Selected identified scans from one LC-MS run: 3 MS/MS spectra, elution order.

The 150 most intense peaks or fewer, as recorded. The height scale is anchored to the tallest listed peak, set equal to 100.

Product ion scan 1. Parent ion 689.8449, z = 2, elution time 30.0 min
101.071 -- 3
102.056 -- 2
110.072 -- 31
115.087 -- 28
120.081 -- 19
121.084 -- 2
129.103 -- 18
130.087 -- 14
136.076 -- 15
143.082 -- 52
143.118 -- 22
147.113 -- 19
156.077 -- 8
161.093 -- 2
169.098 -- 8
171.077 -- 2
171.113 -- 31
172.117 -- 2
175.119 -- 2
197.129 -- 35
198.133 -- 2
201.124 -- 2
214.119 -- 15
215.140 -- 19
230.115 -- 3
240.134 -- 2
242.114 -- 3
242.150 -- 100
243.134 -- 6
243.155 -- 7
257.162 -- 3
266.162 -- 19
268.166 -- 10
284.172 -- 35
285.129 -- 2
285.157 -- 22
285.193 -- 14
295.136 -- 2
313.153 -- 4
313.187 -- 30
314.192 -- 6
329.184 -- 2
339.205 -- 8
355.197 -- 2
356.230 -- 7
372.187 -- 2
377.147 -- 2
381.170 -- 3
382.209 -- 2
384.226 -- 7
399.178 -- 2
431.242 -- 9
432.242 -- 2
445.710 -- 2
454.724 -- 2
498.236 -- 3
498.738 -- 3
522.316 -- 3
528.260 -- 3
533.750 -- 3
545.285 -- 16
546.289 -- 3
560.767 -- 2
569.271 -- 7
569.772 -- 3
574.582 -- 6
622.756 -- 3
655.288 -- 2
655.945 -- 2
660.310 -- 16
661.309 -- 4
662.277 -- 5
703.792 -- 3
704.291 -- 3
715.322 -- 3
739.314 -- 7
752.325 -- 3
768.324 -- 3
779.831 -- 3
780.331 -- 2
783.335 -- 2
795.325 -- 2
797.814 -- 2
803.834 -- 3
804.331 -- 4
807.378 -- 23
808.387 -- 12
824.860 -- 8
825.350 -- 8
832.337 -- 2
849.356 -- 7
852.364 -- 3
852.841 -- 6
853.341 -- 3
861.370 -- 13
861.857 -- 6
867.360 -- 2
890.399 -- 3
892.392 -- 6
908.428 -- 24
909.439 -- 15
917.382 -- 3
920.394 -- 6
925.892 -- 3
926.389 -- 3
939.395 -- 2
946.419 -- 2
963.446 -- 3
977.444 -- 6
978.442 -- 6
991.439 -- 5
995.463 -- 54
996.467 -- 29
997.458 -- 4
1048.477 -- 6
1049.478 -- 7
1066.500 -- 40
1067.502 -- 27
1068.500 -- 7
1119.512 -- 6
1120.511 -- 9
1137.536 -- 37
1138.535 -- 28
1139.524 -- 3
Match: AAVAASTFDNFHK, probability 99%
Precursor error: +5.5 ppm
Bonds covered: 11 of 12
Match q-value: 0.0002
From protein: Major vault protein beta (mvpB, P54659)
Organism: Dictyostelium discoideum
Ion assignments:
y1 147.113
y2 284.172
y3 431.242
y4 545.285
y5 660.310
y6 807.378
y7 908.428
y7²⁺ 454.724
y8 995.463
y8²⁺ 498.236
y9 1066.500
y9²⁺ 533.750
y10 1137.536
y10²⁺ 569.271
b2 143.082
b3 242.150
b4 313.187
b5 384.226
y1-H2O 129.103
y1-NH3 130.087
y2-H2O 266.162
y4-NH3 528.260
y7-H2O²⁺ 445.710
y8-H2O 977.444
y9-H2O 1048.477
y9-NH3 1049.478
y10-NH3 1120.511
a2 115.087
a4 285.193
a5 356.230
AV-CO internal 143.118
AV internal 171.113
AAS internal 230.115
VAAS internal 329.184
FDN internal 377.147
NFH internal 399.178
imm H 110.072
imm F 120.081
imm F 13C 121.084
AV internal 13C 172.117
b3 13C 243.155
b4 13C 314.192
y3 13C 432.242
y8²⁺ 13C 498.738
y4 13C 546.289
y10²⁺ 13C 569.772
y5 13C 661.309
y6 13C 808.387
y7 13C 909.439
y8-H2O 13C 978.442
y8 13C 996.467
y9 13C 1067.502
y9 13C2 1068.500
y10 13C 1138.535

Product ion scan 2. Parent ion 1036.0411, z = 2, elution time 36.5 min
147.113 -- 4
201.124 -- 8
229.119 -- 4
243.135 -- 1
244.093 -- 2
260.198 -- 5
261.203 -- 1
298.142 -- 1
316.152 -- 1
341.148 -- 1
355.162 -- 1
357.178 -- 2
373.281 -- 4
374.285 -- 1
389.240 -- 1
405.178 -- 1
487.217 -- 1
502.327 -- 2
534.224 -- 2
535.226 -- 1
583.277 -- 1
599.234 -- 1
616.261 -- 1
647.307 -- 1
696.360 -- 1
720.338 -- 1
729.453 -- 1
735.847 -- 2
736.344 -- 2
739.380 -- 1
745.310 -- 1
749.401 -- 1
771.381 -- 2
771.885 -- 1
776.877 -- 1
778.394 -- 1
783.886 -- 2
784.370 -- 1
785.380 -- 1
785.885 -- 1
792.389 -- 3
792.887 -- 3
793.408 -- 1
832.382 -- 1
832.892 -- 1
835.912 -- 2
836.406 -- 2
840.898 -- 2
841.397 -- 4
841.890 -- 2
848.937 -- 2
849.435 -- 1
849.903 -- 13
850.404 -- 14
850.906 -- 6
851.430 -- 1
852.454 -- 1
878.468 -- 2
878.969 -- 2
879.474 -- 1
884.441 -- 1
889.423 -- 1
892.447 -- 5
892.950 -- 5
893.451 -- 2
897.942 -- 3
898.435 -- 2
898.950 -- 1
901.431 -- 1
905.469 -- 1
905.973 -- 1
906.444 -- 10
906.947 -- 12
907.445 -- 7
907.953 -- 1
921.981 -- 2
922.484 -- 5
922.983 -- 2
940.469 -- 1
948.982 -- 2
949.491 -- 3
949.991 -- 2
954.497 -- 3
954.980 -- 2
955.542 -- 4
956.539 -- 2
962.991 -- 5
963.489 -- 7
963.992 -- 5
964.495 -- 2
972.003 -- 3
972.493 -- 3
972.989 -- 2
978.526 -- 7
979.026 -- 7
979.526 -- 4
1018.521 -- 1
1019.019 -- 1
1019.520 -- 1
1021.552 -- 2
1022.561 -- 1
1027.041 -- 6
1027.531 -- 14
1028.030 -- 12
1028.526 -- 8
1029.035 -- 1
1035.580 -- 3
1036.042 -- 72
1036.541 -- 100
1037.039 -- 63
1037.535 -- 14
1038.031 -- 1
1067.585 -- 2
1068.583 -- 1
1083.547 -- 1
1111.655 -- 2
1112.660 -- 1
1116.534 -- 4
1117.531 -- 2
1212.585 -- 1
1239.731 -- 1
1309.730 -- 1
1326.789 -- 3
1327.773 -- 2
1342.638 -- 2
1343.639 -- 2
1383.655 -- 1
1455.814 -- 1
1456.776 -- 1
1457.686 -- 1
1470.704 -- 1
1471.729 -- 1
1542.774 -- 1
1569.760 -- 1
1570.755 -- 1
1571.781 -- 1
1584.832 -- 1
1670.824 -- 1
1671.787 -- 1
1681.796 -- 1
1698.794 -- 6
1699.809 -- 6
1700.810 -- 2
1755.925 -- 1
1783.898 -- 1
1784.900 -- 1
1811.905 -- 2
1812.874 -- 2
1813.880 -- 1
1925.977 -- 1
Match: DLSGNEESKRPENLEILK, probability 99%
Precursor error: +4.0 ppm
Bonds covered: 14 of 17
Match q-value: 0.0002
From protein: PH domain-containing protein DDB_G0275795 (DDB_G0275795, Q1ZXL0)
Organism: Dictyostelium discoideum
Ion assignments:
y1 147.113
y2 260.198
y3 373.281
y4 502.327
y6 729.453
y8 955.542
y9 1111.655
y10 1239.731
y11 1326.789
y12 1455.814
y15 1755.925
y15²⁺ 878.468
y16²⁺ 921.981
y17²⁺ 978.526
b2 229.119
b3 316.152
b5 487.217
b6 616.261
b7 745.310
b10 1116.534
b12 1342.638
b14 1569.760
b14²⁺ 785.380
b15 1698.794
b15²⁺ 849.903
b16 1811.905
b16²⁺ 906.444
b17²⁺ 962.991
b3-H2O 298.142
b4-H2O 355.162
b6-NH3 599.234
b13-NH3²⁺ 720.338
b14-NH3²⁺ 776.877
b15-NH3 1681.796
b15-H2O²⁺ 840.898
b15-NH3²⁺ 841.397
b16-NH3²⁺ 897.942
a2 201.124
a16 1783.898
prec-H2O²⁺ 1027.041
prec-NH3²⁺ 1027.531
prec²⁺ 1036.042
LE internal 243.135
NE internal 244.093
PEN internal 341.148
ENL internal 357.178
PENLE internal 583.277
PENLEI internal 696.360
y2 13C 261.203
y3 13C 374.285
b14²⁺ 13C 785.885
b15²⁺ 13C 850.404
b15²⁺ 13C2 850.906
y15²⁺ 13C 878.969
y15²⁺ 13C2 879.474
b16²⁺ 13C 906.947
b16²⁺ 13C2 907.445
b16²⁺ 13C3 907.953
y16²⁺ 13C 922.484
y16²⁺ 13C2 922.983
y8 13C 956.539
b17²⁺ 13C 963.489
b17²⁺ 13C2 963.992
b17²⁺ 13C3 964.495
y17²⁺ 13C 979.026
y17²⁺ 13C2 979.526
prec-NH3²⁺ 13C 1028.030
prec-NH3²⁺ 13C2 1028.526
prec-NH3²⁺ 13C3 1029.035
prec²⁺ 13C 1036.541
prec²⁺ 13C2 1037.039
prec²⁺ 13C3 1037.535
y9 13C 1112.660
b10 13C 1117.531
b12 13C 1343.639
b14 13C 1570.755
b15 13C 1699.809
b15 13C2 1700.810

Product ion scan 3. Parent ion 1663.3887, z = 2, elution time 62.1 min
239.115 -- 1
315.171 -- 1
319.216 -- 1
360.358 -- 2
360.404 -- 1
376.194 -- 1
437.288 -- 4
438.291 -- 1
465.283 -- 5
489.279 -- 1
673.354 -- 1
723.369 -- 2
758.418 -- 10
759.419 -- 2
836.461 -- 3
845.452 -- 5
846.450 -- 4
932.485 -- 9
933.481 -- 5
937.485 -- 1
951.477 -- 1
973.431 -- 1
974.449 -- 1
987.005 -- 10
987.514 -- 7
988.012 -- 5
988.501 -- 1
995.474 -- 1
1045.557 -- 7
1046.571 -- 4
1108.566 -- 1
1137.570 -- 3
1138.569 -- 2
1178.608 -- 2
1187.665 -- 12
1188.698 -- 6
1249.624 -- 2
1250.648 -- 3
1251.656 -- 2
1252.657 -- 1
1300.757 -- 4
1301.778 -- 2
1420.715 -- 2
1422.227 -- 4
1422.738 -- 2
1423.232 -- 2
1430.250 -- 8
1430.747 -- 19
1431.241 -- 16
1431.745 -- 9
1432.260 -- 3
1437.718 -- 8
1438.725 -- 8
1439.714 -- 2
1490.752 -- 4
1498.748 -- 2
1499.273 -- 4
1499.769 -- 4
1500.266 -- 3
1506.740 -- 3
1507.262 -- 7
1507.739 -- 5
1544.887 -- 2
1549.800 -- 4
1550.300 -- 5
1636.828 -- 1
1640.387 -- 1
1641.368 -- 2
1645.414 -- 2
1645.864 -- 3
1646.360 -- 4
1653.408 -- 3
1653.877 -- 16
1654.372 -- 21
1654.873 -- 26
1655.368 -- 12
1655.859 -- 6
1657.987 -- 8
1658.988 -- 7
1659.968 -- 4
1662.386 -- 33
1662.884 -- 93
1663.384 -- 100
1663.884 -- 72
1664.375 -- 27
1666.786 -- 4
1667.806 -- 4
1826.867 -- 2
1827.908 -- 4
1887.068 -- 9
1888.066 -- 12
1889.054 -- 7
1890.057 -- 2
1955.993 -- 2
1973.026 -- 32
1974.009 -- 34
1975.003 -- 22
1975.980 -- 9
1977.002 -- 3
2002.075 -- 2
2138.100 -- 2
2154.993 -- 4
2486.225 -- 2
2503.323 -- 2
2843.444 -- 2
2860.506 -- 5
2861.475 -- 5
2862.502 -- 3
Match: IITHPNFNGNTLDNDIM[Oxidation]LIKLSSPATLNSR, probability 90%
Precursor error: +14.8 ppm
Bonds covered: 12 of 29
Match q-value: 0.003
From protein: Trypsin (P00761)
Organism: Sus scrofa
Ion assignments:
y3 376.194
y4 489.279
y7 758.418
y8 845.452
y9 932.485
y10 1045.557
y15 1659.968
y23 2503.323
y26 2861.475
b4 465.283
b8 937.485
b10 1108.566
b13 1437.718
b15 1666.786
y23-NH3 2486.225
y26-H2O 2843.444
y26-H2O²⁺ 1422.227
y27-H2O²⁺ 1490.752
b13-NH3 1420.715
a4 437.288
a4 13C 438.291
y7 13C 759.419
y8 13C 846.450
y9 13C 933.481
y26-H2O²⁺ 13C 1422.738
y26-H2O²⁺ 13C2 1423.232
b13 13C 1438.725
y26 13C 2862.502

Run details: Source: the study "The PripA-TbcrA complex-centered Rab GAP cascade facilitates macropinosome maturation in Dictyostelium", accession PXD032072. Sample from Dictyostelium discoideum. The study identifies the PripA-TbcrA complex acting as a Rab GAP cascade during macropinosome maturation in Dictyostelium. Proteins bound to PripA-GFP were pulled down with anti-GFP beads, separated by SDS-PAGE, and each lane was cut into three slices for LC-MS/MS. The protease here was trypsin. MS2 spectra: HCD, acquired on Q Exactive.